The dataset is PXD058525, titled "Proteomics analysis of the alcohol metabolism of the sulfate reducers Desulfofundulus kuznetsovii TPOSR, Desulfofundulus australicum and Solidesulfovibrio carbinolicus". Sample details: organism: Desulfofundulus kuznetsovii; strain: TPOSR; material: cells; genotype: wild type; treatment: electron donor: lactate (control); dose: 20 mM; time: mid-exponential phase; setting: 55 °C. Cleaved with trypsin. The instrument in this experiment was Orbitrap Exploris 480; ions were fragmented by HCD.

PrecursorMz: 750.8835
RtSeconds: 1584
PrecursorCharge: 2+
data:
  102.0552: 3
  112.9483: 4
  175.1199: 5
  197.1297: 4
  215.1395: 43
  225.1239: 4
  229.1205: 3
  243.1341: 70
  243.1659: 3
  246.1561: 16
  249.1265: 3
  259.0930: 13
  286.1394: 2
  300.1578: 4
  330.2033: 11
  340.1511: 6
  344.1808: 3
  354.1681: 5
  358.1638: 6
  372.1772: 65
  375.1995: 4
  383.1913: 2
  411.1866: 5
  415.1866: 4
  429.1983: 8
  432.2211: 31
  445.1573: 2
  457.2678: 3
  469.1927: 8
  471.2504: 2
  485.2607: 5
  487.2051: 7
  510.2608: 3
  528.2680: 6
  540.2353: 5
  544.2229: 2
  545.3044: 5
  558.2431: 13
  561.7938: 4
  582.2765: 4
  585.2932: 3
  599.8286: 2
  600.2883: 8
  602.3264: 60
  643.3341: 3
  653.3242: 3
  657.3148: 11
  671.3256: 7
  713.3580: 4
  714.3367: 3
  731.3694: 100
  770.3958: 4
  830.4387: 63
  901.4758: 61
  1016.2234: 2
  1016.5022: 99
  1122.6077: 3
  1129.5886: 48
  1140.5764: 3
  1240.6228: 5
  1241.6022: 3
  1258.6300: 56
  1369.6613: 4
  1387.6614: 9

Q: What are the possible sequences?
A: IEELDAVEGIGEAR [very strong, 99%]

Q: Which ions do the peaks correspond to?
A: 731.3694 y7, 1016.5022 y10, 243.1341 b2, 372.1772 b3, 830.4387 y8, 901.4758 y9, 602.3264 y6, 1258.6300 y12, 1129.5886 y11, 215.1395 a2, 432.2211 y4, 246.1561 y2, 259.0930 internal EE, 1387.6614 y13, 429.1983 internal ELDA, 600.2883 b5, 671.3256 b6, 487.2051 internal EELD, 340.1511 internal ELD-H2O, 358.1638 internal ELD, 485.2607 b4, 1240.6228 y12-H2O, 545.3044 y5, 175.1199 y1, 354.1681 b3-H2O, 300.1578 internal LDA, 225.1239 b2-H2O, 713.3580 y7-H2O, 375.1995 y3, 1369.6613 y13-H2O, 582.2765 b5-H2O, 770.3958 b7, 1241.6022 y12-NH3, 344.1808 a3, 457.2678 a4, 229.1205 internal LD, 102.0552 Imm-E, 643.3341 a6, 714.3367 y7-NH3, 286.1394 internal DAV